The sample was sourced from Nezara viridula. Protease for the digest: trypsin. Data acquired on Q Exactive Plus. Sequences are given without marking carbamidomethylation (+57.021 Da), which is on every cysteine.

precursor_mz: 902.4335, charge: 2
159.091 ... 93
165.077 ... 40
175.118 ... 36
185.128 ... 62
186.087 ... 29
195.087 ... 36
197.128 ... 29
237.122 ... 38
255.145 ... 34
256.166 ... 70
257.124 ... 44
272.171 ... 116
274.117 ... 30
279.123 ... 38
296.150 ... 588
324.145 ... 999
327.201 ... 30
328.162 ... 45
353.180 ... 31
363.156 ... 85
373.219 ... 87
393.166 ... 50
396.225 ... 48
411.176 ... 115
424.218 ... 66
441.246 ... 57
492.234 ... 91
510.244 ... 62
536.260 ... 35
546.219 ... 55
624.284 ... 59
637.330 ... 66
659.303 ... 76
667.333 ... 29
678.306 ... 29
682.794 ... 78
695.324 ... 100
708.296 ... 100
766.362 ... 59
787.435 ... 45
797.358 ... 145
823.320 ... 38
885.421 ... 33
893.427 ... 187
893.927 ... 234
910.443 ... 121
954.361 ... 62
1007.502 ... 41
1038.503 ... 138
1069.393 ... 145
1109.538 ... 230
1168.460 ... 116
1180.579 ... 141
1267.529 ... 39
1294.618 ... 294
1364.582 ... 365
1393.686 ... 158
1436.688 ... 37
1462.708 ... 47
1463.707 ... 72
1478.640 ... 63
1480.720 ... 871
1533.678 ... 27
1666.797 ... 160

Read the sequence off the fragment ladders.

The neutral mass is 1802.852 Da for the 2+ precursor at m/z 902.4335.

y-ion ladder, read starting at the C-terminus, from H2O plus a proton (19.018):
y1 175.118: +156.100 = R
y2 272.171: +97.053 = P
y3 373.219: +101.048 = T
y5 637.330: +264.111 = tentatively T + Y, order unknown
y6 797.358: +160.028 = C(+57.02)
y7 910.443: +113.085 = L/I
y8 1038.503: +128.060 = Q
y9 1109.538: +71.035 = A
y10 1180.579: +71.041 = A
y11 1294.618: +114.039 = N
y12 1393.686: +99.068 = V
y13 1480.720: +87.034 = S
y14 1666.797: +186.077 = W
Remainder from the last y ion to MH+: 137.06 = H

Start at 1.007 (a proton) and follow the b series from the N-terminus:
b2 324.145: +323.138 = tentatively H + W, order unknown
b3 411.176: +87.031 = S
b4 510.244: +99.068 = V
b5 624.284: +114.040 = N
b6 695.324: +71.040 = A
b7 766.362: +71.038 = A
b9 1007.502: +241.140 = tentatively L/I + Q, order unknown

Reading, N- to C-terminus: HWSVNAAQLC[gap 264.111]TPR (unresolved stretches are given as masses). L is written for L/I.

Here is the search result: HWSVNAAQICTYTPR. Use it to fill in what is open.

The gap of 264.111 is TY, calculated 264.111.
Its calculated mass is 1802.852 Da, and the precursor gives 1802.852.

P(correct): 99%
Identified fragments: [(175.12, "y1"), (272.17, "y2"), (373.22, "y3"), (637.33, "y5"), (797.36, "y6"), (910.44, "y7"), (1038.50, "y8"), (1109.54, "y9"), (1180.58, "y10"), (1294.62, "y11"), (1393.69, "y12"), (1480.72, "y13"), (1666.80, "y14"), (324.15, "b2"), (411.18, "b3"), (510.24, "b4"), (624.28, "b5"), (695.32, "b6"), (766.36, "b7"), (1007.50, "b9"), (255.15, "y2-NH3"), (1462.71, "y13-H2O"), (393.17, "b3-H2O"), (492.23, "b4-H2O"), (296.15, "a2"), (667.33, "a6"), (893.43, "prec-H2O++"), (186.09, "internal NA"), (257.12, "internal NAA"), (274.12, "internal WS"), (159.09, "immonium W"), (893.93, "prec-H2O++ iso1"), (1463.71, "y13-H2O iso1")]
Another precursor seems to contribute: IAAANPVVDMDGDEMTR, charge 2, m/z 902.91; its peaks: b2 185.13, b3 256.17, b4 327.20, b5 441.25, y6 708.30, y7 823.32, y8 954.36, y9 1069.39, y10 1168.46, y11 1267.53, y12 1364.58